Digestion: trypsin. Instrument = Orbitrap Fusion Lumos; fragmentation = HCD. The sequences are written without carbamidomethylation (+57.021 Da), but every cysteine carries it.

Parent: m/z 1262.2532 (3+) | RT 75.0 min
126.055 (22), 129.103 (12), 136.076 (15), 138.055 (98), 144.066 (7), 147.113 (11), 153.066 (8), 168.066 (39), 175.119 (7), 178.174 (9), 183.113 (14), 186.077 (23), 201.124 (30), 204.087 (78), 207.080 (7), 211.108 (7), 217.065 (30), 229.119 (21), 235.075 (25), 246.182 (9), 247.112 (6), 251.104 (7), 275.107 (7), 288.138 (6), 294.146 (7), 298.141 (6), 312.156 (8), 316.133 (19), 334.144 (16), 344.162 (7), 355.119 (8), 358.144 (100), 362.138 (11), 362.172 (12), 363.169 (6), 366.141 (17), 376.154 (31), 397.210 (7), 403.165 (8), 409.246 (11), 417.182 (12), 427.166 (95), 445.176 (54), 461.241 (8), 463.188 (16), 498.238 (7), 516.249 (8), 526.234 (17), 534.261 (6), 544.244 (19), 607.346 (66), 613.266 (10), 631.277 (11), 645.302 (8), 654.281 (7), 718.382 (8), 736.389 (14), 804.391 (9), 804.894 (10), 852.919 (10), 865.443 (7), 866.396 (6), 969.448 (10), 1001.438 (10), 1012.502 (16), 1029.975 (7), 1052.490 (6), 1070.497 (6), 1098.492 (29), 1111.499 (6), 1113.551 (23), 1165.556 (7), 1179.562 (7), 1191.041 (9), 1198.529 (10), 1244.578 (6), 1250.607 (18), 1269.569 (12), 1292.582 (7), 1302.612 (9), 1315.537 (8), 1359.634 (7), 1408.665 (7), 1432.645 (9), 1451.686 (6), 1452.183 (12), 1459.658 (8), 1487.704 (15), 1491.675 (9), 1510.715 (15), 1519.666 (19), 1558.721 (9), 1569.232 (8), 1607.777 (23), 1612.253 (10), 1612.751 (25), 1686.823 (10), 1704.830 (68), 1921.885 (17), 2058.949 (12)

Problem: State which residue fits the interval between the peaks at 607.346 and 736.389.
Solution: The gap comes to 129.043. The residue that fits is glutamate (E), residue mass 129.043.

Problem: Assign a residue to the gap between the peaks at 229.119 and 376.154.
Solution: Gap 147.035: methionine (M) with oxidation, residue mass 147.035.

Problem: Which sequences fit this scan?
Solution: EVM(+15.99)SVSYASTNLEWLHGCPPPYHTFEEPTYVK (prob. 99%)

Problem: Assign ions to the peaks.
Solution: 129.103 -> y(1)-H2O; 136.076 -> imm(Y); 147.113 -> y(1); 201.124 -> a(2); 207.080 -> int(M(+15.99)S-CO); 211.108 -> b(2)-H2O; 217.065 -> int(M(+15.99)S-H2O); 229.119 -> b(2); 235.075 -> int(M(+15.99)S); 246.182 -> y(2); 247.112 -> int(VM(+15.99)); 251.104 -> int(SY); 312.156 -> b(3)-CH4SO; 316.133 -> int(VM(+15.99)S-H2O); 334.144 -> int(VM(+15.99)S); 344.162 -> int(PTY-H2O); 355.119 -> int(HGC); 358.144 -> b(3)-H2O; 362.172 -> int(PTY); 376.154 -> b(3); 409.246 -> y(3); 445.176 -> b(4)-H2O; 461.241 -> int(PTYV); 463.188 -> b(4); 498.238 -> y(8)-NH3(2+); 544.244 -> b(5)-H2O; 607.346 -> y(5); 631.277 -> b(6)-H2O; 718.382 -> y(6)-H2O; 736.389 -> y(6); 804.391 -> y(13)(2+); 804.894 -> y(13)(2+) isotope; 852.919 -> y(14)(2+); 1012.502 -> y(8); 1029.975 -> y(17)(2+); 1113.551 -> y(9); 1179.562 -> y(19)(2+); 1250.607 -> y(10); 1451.686 -> y(24)(2+); 1452.183 -> y(24)(2+) isotope; 1510.715 -> y(12); 1607.777 -> y(13); 1612.253 -> y(27)(2+); 1612.751 -> y(27)(2+) isotope; 1686.823 -> y(14)-H2O; 1704.830 -> y(14); 1921.885 -> y(16); 2058.949 -> y(17)

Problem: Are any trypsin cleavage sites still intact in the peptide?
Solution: None.